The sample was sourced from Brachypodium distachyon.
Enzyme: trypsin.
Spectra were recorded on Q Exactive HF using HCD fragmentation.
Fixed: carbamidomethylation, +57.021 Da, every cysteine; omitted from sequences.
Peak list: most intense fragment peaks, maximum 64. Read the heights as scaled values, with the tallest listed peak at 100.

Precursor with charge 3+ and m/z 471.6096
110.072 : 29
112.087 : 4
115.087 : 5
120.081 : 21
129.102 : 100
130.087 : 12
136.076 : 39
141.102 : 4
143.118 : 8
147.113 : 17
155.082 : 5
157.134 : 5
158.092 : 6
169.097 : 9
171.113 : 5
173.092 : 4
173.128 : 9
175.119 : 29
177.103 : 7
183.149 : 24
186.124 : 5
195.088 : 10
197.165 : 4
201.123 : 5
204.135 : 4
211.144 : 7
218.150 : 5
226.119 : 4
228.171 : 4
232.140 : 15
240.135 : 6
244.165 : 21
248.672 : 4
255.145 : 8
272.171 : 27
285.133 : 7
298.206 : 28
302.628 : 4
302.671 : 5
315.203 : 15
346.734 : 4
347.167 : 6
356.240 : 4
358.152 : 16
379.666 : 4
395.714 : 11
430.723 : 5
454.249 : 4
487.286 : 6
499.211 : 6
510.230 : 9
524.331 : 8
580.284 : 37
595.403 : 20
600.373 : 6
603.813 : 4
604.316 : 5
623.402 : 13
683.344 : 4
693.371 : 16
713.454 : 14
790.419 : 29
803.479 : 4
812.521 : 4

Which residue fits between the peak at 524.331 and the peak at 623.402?
They sit 99.071 apart, and that matches valine (V) (residue mass 99.068).

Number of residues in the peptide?
The peptide has 13 residues.

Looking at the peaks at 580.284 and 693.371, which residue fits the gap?
Gap 113.087: leucine or isoleucine (L/I), residue mass 113.084.

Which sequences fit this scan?
RAKPAVPLGANYR [99%]

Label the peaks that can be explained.
112.087: imm. R-17
136.076: imm. Y
158.092: y1-17
175.119: y1
356.240: b3
395.714: y7(2+)
524.331: b5
580.284: y5
595.403: a6
623.402: b6
693.371: y6
790.419: y7
Likely interfering peptide: KVIITAPAK (2+, m/z 470.81): y1 147.113, y2 218.150, b2 228.171, y3 315.203, y5 487.286, y6 600.373, y7 713.454, y8 812.521